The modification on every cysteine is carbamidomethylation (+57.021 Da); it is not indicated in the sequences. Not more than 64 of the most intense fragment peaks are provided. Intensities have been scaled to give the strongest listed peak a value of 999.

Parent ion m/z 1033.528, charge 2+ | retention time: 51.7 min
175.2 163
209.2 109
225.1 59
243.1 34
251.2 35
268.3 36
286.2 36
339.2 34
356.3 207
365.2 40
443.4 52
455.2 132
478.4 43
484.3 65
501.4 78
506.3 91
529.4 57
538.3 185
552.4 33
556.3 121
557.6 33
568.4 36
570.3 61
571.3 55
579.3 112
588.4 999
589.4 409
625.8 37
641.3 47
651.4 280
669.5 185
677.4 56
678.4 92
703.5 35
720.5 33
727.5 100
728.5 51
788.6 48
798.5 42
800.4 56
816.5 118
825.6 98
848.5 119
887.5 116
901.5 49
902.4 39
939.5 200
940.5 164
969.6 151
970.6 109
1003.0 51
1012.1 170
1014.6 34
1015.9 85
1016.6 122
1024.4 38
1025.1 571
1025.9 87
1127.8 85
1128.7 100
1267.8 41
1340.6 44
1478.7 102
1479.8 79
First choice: ELEAQRPDLITPDSPTQR
Match probability: 98%
Competing matches: n/a
Monoisotopic mass: 2065.0440 Da; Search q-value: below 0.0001; Precursor neutral mass: 2065.041 Da; Order taken from the database: E1-L2, E3-A4, Q5-R6, P7-D8, P15-Q17
Annotation:
588.4 → y5
589.4 → y5 isotope
939.5 → b8
175.2 → y1
1478.7 → b13
727.5 → b6
1127.8 → y10
1479.8 → b13 isotope
501.4 → y4
484.3 → y4-17
570.3 → y5-18
225.1 → b2-18
800.4 → y7
443.4 → b4
728.5 → b6 isotope
901.5 → y8
286.2 → y2-17
703.5 → y6
1014.6 → y9
243.1 → b2

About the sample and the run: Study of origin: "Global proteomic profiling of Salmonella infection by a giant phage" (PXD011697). Source organism: Salmonella phage SPN3US. Sample conditions: material: cells; medium: M9CA medium with glucose. Enzyme: trypsin. The instrument was Orbitrap Fusion Lumos. Fragment masses are of low resolution, good to about 0.5 m/z.